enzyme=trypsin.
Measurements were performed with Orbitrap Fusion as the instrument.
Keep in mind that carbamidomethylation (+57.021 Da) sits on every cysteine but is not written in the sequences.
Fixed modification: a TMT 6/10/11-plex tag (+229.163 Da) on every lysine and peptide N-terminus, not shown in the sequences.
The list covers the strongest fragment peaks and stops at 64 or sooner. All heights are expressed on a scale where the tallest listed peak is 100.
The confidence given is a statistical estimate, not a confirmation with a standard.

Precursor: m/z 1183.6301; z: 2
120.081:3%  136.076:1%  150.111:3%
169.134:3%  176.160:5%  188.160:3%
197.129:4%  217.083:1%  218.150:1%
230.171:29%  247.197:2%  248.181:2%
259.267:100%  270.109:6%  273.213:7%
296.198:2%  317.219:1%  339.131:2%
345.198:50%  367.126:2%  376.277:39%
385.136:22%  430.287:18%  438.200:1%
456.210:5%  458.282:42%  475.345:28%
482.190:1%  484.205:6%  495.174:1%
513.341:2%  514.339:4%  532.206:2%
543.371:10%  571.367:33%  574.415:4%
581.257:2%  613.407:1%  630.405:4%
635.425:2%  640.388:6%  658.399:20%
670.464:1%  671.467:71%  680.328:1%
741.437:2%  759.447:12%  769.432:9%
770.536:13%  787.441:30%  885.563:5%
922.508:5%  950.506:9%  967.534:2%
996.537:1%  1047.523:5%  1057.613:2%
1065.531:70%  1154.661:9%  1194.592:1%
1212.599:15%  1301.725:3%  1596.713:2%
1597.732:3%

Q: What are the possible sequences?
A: DLLSEYDFPGDDVPVVK - firm

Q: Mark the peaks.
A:
376.277 → y1
475.345 → y2
574.415 → y3
671.467 → y4
770.536 → y5
885.563 → y6
1057.613 → y8
1154.661 → y9
1301.725 → y10
345.198 → b1
458.282 → b2
571.367 → b3
658.399 → b4
787.441 → b5
950.506 → b6
1065.531 → b7
1212.599 → b8
640.388 → b4-H2O
769.432 → b5-H2O
1047.523 → b7-H2O
1194.592 → b8-H2O
430.287 → a2
543.371 → a3
630.405 → a4
759.447 → a5
922.508 → a6
169.134 → int. VP-CO
197.129 → int. VP
217.083 → int. SE
270.109 → int. PGD
296.198 → int. VPV
385.136 → int. PGDD
484.205 → int. PGDDV
495.174 → int. SEYD
581.257 → int. PGDDVP
120.081 → immonium F
136.076 → immonium Y
230.171 → tag ion

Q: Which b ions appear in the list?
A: b1, b2, b3, b4, b5, b6, b7 and b8.

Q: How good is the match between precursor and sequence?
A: Compared with the calculated m/z (1183.6302), the error amounts to -0.1 ppm.

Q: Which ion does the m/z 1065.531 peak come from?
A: mz=1065.531; ion=b7; description=the first 7 residues (DLLSEYD), charge 1+

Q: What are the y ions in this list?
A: y1, y2, y3, y4, y5, y6, y8, y9 and y10.